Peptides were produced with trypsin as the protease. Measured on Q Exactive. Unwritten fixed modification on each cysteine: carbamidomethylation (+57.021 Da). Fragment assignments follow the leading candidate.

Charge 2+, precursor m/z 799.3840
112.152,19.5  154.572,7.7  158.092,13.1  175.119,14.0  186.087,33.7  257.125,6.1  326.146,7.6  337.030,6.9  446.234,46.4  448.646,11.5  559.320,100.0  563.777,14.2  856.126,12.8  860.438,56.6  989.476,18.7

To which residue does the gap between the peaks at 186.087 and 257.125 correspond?
The interval measures 71.038 and matches alanine (A), residue mass 71.037.

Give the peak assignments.
158.09 is a2, 175.12 is y1, 186.09 is b2, 257.13 is b3, 326.15 is b4-H2O, 446.23 is y4, 559.32 is y5, 563.78 is y10^2, 860.44 is y8, 989.48 is y9

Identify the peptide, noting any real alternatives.
  NAASAGHESVDIPSSR - 0.99

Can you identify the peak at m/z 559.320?
m/z 559.320 is identified as y5, representing the last 5 residues (IPSSR), charge 1+.

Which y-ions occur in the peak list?
y1, y4, y5, y8, y9 and y10.

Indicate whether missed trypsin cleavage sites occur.
Missed sites: 0.